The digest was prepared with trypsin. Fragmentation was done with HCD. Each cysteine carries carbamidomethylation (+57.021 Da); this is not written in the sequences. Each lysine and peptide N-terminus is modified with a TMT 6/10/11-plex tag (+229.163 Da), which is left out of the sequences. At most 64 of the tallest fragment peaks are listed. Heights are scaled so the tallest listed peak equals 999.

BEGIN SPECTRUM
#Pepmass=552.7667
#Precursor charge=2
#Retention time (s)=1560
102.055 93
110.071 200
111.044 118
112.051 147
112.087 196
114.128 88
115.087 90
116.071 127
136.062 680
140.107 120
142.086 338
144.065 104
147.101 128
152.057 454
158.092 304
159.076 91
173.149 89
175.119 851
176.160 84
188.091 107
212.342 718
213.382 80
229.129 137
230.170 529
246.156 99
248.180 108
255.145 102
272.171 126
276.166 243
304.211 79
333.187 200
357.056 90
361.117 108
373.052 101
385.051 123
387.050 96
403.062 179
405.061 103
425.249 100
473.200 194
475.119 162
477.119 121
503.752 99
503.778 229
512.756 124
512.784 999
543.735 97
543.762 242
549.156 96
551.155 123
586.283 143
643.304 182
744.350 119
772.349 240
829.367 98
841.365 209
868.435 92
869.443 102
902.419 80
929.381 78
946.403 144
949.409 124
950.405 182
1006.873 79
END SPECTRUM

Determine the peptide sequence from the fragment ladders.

Precursor m/z 552.7667 at 2+ works out to 1103.519 Da neutral mass.

y fragments, read from the C-terminus, starting with one water and one proton (19.018):
y1 175.119: +156.101 = R
y2 246.156: +71.037 = A
y3 333.187: +87.031 = S
Spacing between the final y ion and MH+: 771.34 = a stretch that the mass alone does not identify

b fragments, read from the N-terminus, starting with one proton (1.007):
b1 473.200: +472.193 = Y(+79.97) with the terminal +229.16
b2 586.283: +113.083 = L/I
b3 643.304: +57.021 = G
b4 772.349: +129.045 = E
Last b ion to whole peptide (MH+, less water): 314.17 = a stretch that the mass alone does not identify

The spectrum matches Y[Phospho]IGESAR, whose calculated mass is 1103.522 Da. These steps cannot tell L from I.

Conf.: secure, 99%
Ions assigned: 102.055 imm(E), 112.087 imm(R-NH3), 158.092 y1-NH3+, 175.119 y1+, 229.129 y2-NH3+, 230.170 tag ion, 246.156 y2+, 333.187 y3+, 473.200 b1+, 503.778 precursor-H3PO4++, 543.762 precursor-H2O++, 586.283 b2+, 643.304 b3+, 744.350 a4+, 772.349 b4+, 841.365 b5-H2O+